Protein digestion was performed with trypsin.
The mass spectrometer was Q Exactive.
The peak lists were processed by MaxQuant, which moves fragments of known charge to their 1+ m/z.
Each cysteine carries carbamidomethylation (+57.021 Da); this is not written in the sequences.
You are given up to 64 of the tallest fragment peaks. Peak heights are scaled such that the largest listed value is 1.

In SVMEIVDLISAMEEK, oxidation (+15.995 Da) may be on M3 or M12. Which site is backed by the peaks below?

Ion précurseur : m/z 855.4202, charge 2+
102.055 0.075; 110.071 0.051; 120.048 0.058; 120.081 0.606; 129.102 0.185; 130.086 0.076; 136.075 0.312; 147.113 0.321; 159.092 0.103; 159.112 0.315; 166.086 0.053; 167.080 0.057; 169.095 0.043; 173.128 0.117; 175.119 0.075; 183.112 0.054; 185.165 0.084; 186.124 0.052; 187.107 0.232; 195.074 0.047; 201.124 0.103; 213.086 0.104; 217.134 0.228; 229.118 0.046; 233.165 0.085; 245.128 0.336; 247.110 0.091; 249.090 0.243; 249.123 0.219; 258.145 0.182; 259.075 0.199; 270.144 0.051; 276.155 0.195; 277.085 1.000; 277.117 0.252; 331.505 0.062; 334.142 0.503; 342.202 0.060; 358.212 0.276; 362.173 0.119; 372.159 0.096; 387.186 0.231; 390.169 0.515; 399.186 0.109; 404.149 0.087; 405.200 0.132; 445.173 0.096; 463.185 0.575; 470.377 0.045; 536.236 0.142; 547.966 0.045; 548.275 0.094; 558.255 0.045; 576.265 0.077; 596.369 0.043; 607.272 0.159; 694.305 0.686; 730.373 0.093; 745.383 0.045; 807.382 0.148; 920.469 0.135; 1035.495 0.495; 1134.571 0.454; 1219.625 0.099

Localization to M3 is in line with b3 at 334.142, b4 at 463.185 and y6 at 694.305; localization to M12 is not. M3 bears the modification, and the peptide is SVM(+15.99)EIVDLISAMEEK.

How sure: 0.99
Fragment annotation:
- y1, 147.11
- y2, 276.16
- y3, 405.20
- y4, 536.24
- y5, 607.27
- y6, 694.31
- y7, 807.38
- y8, 920.47
- y9, 1035.50
- y10, 1134.57
- b2, 187.11
- b3, 334.14
- b4, 463.19
- b5, 576.27
- y1-H2O, 129.10
- y1-NH3, 130.09
- y2-H2O, 258.15
- y3-H2O, 387.19
- b2-H2O, 169.10
- b3-CH4SO, 270.14
- b4-CH4SO, 399.19
- b4-H2O, 445.17
- b5-H2O, 558.26
- a2, 159.11
- a5, 548.28
- int(IS-CO), 173.13
- int(IS-H2O), 183.11
- int(IS), 201.12
- int(DL), 229.12
- int(VM(+15.99)), 247.11
- int(M(+15.99)E-CO), 249.09
- int(M(+15.99)E-H2O), 259.08
- int(M(+15.99)E), 277.09
- int(EIV), 342.20
- int(M(+15.99)EI-H2O), 372.16
- int(M(+15.99)EI), 390.17
- immonium E, 102.06